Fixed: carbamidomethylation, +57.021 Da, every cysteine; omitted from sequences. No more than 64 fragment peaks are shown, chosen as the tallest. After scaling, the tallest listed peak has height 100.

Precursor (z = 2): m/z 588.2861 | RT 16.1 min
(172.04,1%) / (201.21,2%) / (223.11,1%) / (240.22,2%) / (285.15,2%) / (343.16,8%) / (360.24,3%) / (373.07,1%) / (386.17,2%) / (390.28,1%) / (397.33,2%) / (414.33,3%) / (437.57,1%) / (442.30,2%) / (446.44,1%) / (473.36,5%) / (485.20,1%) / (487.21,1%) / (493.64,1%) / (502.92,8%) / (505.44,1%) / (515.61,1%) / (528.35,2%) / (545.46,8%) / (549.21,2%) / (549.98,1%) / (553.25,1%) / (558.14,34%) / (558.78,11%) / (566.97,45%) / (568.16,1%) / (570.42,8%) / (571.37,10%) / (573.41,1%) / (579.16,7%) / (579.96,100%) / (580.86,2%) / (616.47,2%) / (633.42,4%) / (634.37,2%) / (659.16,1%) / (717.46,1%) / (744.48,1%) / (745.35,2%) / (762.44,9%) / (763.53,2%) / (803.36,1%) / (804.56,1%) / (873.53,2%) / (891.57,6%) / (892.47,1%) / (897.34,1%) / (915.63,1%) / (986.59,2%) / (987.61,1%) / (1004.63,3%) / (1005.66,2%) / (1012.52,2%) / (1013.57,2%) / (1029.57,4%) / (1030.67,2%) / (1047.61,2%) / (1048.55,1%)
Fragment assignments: [(633.42, "y5"), (762.44, "y6"), (891.57, "y7"), (1004.63, "y8"), (502.92, "y8 2+"), (285.15, "b2"), (414.33, "b3"), (1029.57, "b8"), (397.33, "b3-NH3"), (1012.52, "b8-NH3"), (386.17, "a3"), (634.37, "y5 M+1"), (763.53, "y6 M+1"), (892.47, "y7 M+1"), (1005.66, "y8 M+1"), (1013.57, "b8-NH3 M+1"), (1030.67, "b8 M+1")]
Best candidate: [+43.0058]-QLEEQRSDK
Assignment confidence: strong, 85%
PTMs: carbamylation on the N-terminus
Elemental formula: C46H78N16O20
Calculated monoisotopic mass: 1174.5578 Da
Precursor mass error: -0.2 ppm
Cleavages seen: 5 of 8
Neutral mass: 1174.558 Da

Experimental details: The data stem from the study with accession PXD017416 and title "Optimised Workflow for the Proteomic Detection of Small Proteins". The sample is from Bacillus subtilis subsp. subtilis str. 168. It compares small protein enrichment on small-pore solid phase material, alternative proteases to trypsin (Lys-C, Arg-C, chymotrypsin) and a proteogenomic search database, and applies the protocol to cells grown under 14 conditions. Sample details: strain: 168 trp+; material: cells; extract: Lys-C digest; method: LTQ Orbitrap Elite, CID. Peptides were generated by digestion with trypsin. Method used for fragmentation: CID. Fragment m/z values are accurate only to about 0.5.